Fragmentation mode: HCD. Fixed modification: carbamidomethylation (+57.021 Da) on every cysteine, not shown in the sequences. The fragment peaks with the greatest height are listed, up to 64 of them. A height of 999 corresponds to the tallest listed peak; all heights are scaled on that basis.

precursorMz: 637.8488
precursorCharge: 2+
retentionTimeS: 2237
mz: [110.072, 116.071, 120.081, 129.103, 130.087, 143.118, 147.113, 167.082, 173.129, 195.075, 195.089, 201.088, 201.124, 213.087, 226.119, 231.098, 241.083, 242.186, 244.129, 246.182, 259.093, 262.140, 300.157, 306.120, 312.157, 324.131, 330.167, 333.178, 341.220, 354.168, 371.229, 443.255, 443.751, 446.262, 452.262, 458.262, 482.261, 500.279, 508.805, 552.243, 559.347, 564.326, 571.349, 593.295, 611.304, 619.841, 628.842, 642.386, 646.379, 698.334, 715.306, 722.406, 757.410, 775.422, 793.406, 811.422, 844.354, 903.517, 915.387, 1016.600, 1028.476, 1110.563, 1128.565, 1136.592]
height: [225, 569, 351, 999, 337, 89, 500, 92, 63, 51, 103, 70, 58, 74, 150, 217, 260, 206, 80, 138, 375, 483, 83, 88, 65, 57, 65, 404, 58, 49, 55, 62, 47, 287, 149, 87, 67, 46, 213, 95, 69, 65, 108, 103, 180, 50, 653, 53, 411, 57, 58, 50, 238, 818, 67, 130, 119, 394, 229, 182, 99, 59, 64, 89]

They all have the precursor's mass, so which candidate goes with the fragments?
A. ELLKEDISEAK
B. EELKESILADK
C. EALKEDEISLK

EELKESILADK, candidate B. Matching the b and y ions to the spectrum gives 2 for A, 12 for B and 3 for C.

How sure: 99%
Ion assignments: y1 (147.113), y2 (262.140), y3 (333.178), y4 (446.262), y5 (559.347), y6 (646.379), y7 (775.422), y8 (903.517), y8^2 (452.262), y9 (1016.600), y9^2 (508.805), b2 (259.093), y1-H2O (129.103), y1-NH3 (130.087), y2-H2O (244.129), y7-H2O (757.410), y8-H2O^2 (443.255), y8-NH3^2 (443.751), y10-H2O^2 (564.326), b2-H2O (241.083), b3-H2O (354.168), b4-H2O (482.261), b5-H2O (611.304), b6-H2O (698.334), b7-H2O (811.422), b10-H2O (1110.563), a2 (231.098), parent-H2O^2 (628.842), internal-SI-CO (173.129), internal-SI (201.124), internal-LK (242.186), internal-LAD (300.157), internal-ESI-H2O (312.157), internal-ESI (330.167), internal-ELK (371.229), internal-LKES (458.262)